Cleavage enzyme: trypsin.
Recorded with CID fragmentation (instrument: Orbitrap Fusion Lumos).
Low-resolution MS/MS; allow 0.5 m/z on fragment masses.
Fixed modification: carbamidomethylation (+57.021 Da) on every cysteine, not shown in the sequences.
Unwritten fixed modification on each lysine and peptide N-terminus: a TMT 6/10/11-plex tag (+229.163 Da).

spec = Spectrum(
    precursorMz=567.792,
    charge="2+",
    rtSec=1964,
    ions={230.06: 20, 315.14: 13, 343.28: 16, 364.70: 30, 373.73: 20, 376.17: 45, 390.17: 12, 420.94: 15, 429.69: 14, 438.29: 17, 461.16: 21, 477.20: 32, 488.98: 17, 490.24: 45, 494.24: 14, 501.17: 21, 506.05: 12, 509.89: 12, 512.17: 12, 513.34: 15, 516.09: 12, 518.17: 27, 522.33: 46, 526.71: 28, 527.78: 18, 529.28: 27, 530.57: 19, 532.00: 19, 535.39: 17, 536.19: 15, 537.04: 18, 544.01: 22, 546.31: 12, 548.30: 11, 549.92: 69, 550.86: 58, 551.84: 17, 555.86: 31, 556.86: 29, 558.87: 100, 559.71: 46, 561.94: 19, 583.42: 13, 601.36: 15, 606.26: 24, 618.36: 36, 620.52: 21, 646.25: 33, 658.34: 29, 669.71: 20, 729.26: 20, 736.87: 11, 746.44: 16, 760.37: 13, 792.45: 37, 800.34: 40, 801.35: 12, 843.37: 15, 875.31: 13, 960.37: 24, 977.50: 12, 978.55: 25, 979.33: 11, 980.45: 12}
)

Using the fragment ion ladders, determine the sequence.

In neutral form, the 2+ precursor at m/z 567.792 has a mass of 1133.569 Da.

From a start of water plus a proton (19.018), the y ions read from the C-terminal end:
y? 477.20: +458.18 = a gap that fits K(+229.16) + T (order open)
y? 606.26: +129.06 = E
y? 792.45: +186.19 = a gap that fits W, or A + D, or E + G, or S + V (order open)
The whole peptide (MH+) lies 342.13 above the last y ion, matching L/I with the terminal +229.16

The b series is read from the N-terminus and starts from a proton (1.007):
b1 343.28: +342.27 = L/I with the terminal +229.16
b? 529.28: +186.00 = a gap that fits W, or A + D, or E + G, or S + V (order open)
b? 658.34: +129.06 = E
b? 800.34: +142.00 = tentatively A + A
b? 960.37: +160.03 = C(+57.02)
The gap from the last b ion to the whole peptide (MH+, less water) is 156.20, which corresponds to R

Partial sequence: L[186.00]E[142.00]CR. Any L could be I.

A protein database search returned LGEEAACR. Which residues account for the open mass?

Gap 186.00 -> GE (186.064)
Gap 142.00 -> AA (142.074)
Total: 1133.570 Da calculated, 1133.569 Da from the precursor.

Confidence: near certain, 98%
Explained peaks: a1 (315.14); b1 (343.28); y4 (477.20); b3 (529.28); p-H2O++ (558.87); y5 (606.26); b4 (658.34); y7 (792.45); b6 (800.34); b6 iso1 (801.35); b7 (960.37)